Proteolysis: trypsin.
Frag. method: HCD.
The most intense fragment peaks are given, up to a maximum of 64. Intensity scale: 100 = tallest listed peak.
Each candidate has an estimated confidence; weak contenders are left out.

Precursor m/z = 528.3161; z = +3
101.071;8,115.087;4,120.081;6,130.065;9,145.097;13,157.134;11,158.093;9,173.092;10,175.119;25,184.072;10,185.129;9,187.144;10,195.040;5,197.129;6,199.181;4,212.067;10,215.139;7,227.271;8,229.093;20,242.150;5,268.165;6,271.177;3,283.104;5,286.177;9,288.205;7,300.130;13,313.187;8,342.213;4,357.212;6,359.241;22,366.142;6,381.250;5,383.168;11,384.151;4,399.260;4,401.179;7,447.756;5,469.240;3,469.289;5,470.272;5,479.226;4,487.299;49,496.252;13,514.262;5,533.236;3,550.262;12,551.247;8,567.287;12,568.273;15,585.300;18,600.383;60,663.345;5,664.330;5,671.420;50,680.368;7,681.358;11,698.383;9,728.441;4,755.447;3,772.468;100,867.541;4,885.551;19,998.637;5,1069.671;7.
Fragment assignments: 101.071 [imm. Q]; 145.097 [int(AT-CO)]; 157.134 [int(IA-CO)]; 158.093 [y1-NH3]; 173.092 [int(AT)]; 175.119 [y1]; 185.129 [int(IA)]; 187.144 [int(TI-CO)]; 197.129 [int(TI-H2O)]; 212.067 [b2-NH3]; 215.139 [int(TI)]; 229.093 [b2]; 242.150 [int(LQ)]; 268.165 [int(ATI-H2O)]; 271.177 [y2-NH3]; 283.104 [b3-NH3]; 286.177 [int(ATI)]; 288.205 [y2]; 300.130 [b3]; 313.187 [int(ALQ)]; 342.213 [y3-NH3]; 357.212 [int(ATIA)]; 359.241 [y3]; 383.168 [b4-H2O]; 384.151 [b4-NH3]; 399.260 [int(TIAL)]; 401.179 [b4]; 469.289 [y4-H2O]; 470.272 [y4-NH3]; 487.299 [y4]; 496.252 [b5-H2O]; 514.262 [b5]; 567.287 [b6-H2O]; 568.273 [b6-NH3]; 585.300 [b6]; 600.383 [y5]; 671.420 [y6]; 680.368 [b7-H2O]; 681.358 [b7-NH3]; 698.383 [b7]; 755.447 [y7-NH3]; 772.468 [y7]; 867.541 [y8-H2O]; 885.551 [y8]; 998.637 [y9]; 1069.671 [y10]
Best candidate: NNATIALITALQALR
How sure: almost certain, 99%
Share of listed intensity explained: 86%
Backbone bonds with an ion: 13 of 14
Precursor neutral mass: 1581.926 Da
Order not shown by the fragments: none